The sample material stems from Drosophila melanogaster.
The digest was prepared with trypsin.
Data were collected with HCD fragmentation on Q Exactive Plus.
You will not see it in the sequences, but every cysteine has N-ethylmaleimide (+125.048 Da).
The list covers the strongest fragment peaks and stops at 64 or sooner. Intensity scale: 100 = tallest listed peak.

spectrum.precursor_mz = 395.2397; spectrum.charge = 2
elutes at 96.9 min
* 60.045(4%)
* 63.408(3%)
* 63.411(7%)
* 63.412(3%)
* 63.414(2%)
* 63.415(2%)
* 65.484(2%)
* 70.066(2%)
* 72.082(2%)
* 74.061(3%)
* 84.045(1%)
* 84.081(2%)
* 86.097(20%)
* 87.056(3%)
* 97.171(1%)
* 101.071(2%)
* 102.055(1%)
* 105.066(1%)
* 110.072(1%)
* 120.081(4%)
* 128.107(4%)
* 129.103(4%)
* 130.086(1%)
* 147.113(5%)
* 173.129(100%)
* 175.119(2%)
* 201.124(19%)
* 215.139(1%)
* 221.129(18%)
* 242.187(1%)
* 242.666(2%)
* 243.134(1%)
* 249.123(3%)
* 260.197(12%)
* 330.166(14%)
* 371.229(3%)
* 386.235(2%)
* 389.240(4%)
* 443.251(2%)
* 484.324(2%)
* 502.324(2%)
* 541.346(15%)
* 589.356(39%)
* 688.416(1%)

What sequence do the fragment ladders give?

The 2+ precursor at m/z 395.2397 corresponds to a neutral mass of 788.465 Da.

Here is the y series, read from the C-terminus and starting from water plus a proton (19.018):
y1 147.113: +128.095 = K
y2 260.197: +113.084 = L/I
y3 389.240: +129.043 = E
y4 502.324: +113.084 = L/I
y5 589.356: +87.032 = S
Final y -> MH+: 200.12 = a gap (could be L/I + S, or T + V, in either order)

So far the sequence reads [200.12]SLELK, with masses in place of the unread parts. Mass does not tell L from I, so L stands for either.

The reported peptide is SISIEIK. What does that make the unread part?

200.12 Da is SI, whose residues add up to 200.116.
Its calculated mass is 788.464 Da, and the precursor gives 788.465.

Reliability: 98%
Peak assignments:
147.113 y1
260.197 y2
389.240 y3
502.324 y4
589.356 y5
201.124 b2
129.103 y1-18
130.086 y1-17
242.187 y2-18
371.229 y3-18
60.045 a1
173.129 a2
386.235 precursor-18^2+
215.139 int. IE-28
243.134 int. IE
330.166 int. SIE
443.251 int. ISIE
84.045 Imm-E-18
84.081 Imm-K-17
86.097 Imm-L/I
102.055 Imm-E